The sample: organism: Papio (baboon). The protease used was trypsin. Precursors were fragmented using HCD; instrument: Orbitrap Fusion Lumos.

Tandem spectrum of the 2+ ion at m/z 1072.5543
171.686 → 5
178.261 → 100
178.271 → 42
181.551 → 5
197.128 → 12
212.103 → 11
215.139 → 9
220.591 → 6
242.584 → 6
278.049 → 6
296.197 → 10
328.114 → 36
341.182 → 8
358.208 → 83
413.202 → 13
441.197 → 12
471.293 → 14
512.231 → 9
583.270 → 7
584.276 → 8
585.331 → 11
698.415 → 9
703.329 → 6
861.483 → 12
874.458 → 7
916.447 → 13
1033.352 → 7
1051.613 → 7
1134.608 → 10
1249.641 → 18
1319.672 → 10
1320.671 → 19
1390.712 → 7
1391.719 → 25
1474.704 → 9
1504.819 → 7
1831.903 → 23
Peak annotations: y3 +PNK 358.208, y4 +I 471.293, y5 +N 585.331, y6 +L 698.415, y7 +Y 861.483, y9 +C(+71.04)V 1134.608, y11 +AN 1319.672, y12 +A 1390.712, b2 +LT 215.139, y3-NH3 341.182, b2-H2O 197.128, b3-H2O 296.197, internal PDD 328.114, internal TVPD 413.202, internal PDDI 441.197, internal PDDIA 512.231, internal PDDIAA 583.270
Candidates:
1. LTVPDDIAANC(+71.04)VYLNIPNK (confidence 70%)